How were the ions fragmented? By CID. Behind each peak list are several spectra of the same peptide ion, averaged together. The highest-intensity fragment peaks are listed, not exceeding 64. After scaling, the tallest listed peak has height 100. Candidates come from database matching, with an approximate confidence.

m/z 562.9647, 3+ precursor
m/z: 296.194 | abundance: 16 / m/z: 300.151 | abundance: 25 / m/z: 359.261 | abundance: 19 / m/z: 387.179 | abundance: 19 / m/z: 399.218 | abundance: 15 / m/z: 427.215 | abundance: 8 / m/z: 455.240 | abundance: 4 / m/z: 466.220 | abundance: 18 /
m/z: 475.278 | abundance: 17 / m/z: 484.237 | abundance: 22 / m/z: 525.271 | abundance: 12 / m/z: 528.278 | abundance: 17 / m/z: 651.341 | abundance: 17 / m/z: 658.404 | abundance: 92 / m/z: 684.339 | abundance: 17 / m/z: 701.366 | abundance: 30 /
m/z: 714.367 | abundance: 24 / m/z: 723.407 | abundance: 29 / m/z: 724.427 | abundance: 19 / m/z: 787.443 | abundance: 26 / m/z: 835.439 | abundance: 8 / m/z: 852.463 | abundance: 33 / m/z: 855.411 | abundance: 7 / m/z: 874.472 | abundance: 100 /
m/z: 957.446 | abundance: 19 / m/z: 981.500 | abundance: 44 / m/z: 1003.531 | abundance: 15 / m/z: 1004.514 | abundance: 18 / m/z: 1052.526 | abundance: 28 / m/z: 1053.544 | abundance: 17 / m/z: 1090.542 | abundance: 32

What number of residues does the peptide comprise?
A total of 16 residues.

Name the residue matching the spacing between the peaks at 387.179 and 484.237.
The peaks are 97.058 apart, matching proline (P) with residue mass 97.053.

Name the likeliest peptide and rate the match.
DAVTPLSESEAIDLVK
Chance of being right: 0.99

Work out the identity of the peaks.
int AID 300.151
y3 359.261
b4 387.179
int TPLS 399.218
int PLSE 427.215
b5-H2O 466.220
b5 484.237
y6 658.404
b7 684.339
y13²⁺ 701.366
y7 787.443
y8 874.472
y9 1003.531
y10 1090.542

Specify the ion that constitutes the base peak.
The peak at m/z 874.472 is assigned to y8, which represents the last 8 residues (SEAIDLVK), charge 1+.

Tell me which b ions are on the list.
b4, b5 and b7.

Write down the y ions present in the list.
y3, y6, y7, y8, y9, y10 and y13.